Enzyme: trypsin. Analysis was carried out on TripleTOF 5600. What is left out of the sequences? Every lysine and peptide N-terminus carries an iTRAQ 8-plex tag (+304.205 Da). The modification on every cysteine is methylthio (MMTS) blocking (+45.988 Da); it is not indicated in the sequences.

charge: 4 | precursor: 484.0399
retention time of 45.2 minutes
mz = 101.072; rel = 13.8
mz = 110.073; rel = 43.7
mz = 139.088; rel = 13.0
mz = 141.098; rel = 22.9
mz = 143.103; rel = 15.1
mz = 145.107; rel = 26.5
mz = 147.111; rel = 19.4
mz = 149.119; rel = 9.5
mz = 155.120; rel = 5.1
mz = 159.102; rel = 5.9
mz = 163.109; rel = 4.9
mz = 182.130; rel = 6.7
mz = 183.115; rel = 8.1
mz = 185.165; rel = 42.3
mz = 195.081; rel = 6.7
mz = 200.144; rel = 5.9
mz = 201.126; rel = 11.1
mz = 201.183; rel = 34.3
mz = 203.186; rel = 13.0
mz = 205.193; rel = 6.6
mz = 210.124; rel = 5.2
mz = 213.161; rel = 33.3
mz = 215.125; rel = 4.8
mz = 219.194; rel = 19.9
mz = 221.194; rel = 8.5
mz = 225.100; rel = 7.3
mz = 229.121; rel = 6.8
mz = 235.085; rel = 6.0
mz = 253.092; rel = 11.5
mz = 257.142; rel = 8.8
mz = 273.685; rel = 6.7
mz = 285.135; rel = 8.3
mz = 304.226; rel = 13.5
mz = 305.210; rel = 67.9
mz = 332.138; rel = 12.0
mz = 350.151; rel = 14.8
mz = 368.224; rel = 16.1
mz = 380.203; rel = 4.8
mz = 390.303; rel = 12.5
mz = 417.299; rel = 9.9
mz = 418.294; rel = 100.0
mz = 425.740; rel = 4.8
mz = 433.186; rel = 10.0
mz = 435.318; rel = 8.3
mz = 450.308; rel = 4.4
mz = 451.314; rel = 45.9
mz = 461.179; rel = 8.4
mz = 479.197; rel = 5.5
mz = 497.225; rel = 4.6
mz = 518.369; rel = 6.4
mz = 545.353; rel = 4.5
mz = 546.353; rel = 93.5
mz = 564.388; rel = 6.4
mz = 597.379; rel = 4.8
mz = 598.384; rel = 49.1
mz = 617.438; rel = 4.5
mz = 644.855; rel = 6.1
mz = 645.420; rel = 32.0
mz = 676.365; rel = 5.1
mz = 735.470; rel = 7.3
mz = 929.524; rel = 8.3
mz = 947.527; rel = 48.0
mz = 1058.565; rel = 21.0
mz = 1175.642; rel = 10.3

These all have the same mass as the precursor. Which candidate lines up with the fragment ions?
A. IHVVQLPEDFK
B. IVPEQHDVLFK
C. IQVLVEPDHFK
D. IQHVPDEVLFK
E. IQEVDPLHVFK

Which one? C, IQVLVEPDHFK. A count of matched b and y ions gives 4 for A, 3 for B, 10 for C, 4 for D and 4 for E.

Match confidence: 99%
Labelled peaks: 101.072 [Q immonium]; 110.073 [H immonium]; 253.092 [int. DH]; 285.135 [int. HF]; 305.210 [intact tag]; 368.224 [y(3)^2]; 390.303 [a(1)]; 418.294 [b(1)]; 425.740 [y(4)^2]; 451.314 [y(1)]; 546.353 [b(2)]; 598.384 [y(2)]; 644.855 [y(8)^2]; 645.420 [b(3)]; 929.524 [y(5)-H2O]; 947.527 [y(5)]; 1058.565 [y(6)-H2O]; 1175.642 [y(7)]